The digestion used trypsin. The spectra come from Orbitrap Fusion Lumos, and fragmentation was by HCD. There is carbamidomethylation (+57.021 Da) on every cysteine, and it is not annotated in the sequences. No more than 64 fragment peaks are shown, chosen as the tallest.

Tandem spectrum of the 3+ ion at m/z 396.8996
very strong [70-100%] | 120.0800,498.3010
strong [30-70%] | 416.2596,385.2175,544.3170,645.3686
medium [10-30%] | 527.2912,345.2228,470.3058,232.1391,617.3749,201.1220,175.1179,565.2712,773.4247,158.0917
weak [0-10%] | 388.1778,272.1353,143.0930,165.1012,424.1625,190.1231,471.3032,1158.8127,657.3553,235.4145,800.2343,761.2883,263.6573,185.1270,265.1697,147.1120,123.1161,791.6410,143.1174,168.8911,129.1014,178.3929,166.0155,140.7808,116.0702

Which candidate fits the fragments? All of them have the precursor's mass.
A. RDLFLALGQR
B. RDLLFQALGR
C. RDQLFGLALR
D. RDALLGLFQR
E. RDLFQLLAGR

Answer: B (RDLLFQALGR). Count the b and y ions that match: 5 for A, 10 for B, 2 for C, 2 for D and 6 for E.

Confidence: high, 99%
Identified fragments: imm F (120.0800), y1-17 (158.0917), y1 (175.1179), int. AL (185.1270), y2 (232.1391), b2 (272.1353), y3 (345.2228), b3 (385.2175), y4 (416.2596), a4 (470.3058), b4 (498.3010), y5-17 (527.2912), y5 (544.3170), a5 (617.3749), b5 (645.3686), b6 (773.4247)